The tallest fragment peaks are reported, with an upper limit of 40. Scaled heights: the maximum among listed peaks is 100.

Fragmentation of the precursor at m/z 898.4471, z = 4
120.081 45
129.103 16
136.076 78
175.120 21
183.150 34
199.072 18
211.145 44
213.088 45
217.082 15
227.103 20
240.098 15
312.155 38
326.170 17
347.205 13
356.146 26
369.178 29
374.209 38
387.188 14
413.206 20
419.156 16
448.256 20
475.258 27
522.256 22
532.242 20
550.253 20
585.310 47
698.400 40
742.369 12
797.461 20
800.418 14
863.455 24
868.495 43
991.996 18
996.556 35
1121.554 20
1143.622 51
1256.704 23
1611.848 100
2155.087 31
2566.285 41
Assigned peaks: y1 = 175.120; y3 = 347.205; y4 = 448.256; y5 = 585.310; y6 = 698.400; y7 = 797.461; y8 = 868.495; y9 = 996.556; y10 = 1143.622; y11 = 1256.704; y14 = 1611.848; y15(2+) = 863.455; y17(2+) = 991.996; y19 = 2155.087; b2 = 217.082; b4 = 387.188; b5 = 550.253; b10 = 1121.554; b2-H2O = 199.072; b3-H2O = 312.155; b4-H2O = 369.178; b5-H2O = 532.242; b7-H2O = 742.369; a5 = 522.256; int(PL-CO) = 183.150; int(PL) = 211.145; int(PD) = 213.088; int(PE) = 227.103; int(PDI) = 326.170; int(PEE) = 356.146; int(YPL) = 374.209; int(PDIS) = 413.206; int(PLYT) = 475.258; imm(F) = 120.081; imm(Y) = 136.076
Best candidate: ESIGYPLYTPDISTAEQNPEEIFQAVIHTTAR
How sure: 99%
Mods: none
Elemental formula: C160H244N40O54
Share of listed intensity explained: 91%
Cleavages seen: 18 of 31
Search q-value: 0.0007
Species: Bacillus subtilis

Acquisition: Origin (species): Bacillus subtilis subsp. subtilis str. 168. Sample details: strain: 168. The digest was prepared with trypsin. The peptides were measured on Q Exactive.